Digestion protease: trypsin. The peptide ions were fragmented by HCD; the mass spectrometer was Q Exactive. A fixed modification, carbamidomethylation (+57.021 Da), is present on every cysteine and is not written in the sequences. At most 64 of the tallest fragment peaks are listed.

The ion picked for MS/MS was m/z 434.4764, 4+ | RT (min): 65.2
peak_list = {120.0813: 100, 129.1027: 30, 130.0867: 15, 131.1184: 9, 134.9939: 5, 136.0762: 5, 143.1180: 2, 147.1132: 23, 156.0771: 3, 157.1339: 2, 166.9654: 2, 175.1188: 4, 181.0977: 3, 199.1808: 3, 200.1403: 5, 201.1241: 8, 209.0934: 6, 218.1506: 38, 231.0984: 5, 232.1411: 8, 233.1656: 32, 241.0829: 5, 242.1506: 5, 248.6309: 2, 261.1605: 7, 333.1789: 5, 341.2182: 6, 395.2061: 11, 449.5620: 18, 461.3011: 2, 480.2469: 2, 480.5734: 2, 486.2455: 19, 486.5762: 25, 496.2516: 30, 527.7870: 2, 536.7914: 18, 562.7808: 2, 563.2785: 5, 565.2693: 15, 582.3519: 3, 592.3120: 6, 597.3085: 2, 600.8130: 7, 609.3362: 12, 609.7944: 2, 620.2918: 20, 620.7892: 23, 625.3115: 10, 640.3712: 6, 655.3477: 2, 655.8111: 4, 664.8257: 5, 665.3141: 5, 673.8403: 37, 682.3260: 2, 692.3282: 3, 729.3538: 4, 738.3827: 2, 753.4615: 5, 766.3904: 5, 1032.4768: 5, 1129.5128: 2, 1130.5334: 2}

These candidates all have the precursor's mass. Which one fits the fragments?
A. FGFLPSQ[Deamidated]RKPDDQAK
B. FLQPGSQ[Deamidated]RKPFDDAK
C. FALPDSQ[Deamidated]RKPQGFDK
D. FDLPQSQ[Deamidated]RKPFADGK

B, that is, FLQPGSQ[Deamidated]RKPFDDAK. Matched b and y fragment ions: 2 for A, 8 for B, 1 for C and 2 for D.

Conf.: 90%
Peak identities: 120.0813: imm. F, 129.1027: y1-H2O, 130.0867: y1-NH3, 147.1132: y1, 200.1403: y2-H2O, 201.1241: y2-NH3, 218.1506: y2, 233.1656: a2, 242.1506: LQ internal, 261.1605: b2, 333.1789: y3, 449.5620: y12+++, 625.3115: y11++, 673.8403: y12++, 692.3282: y6, 729.3538: y13-NH3++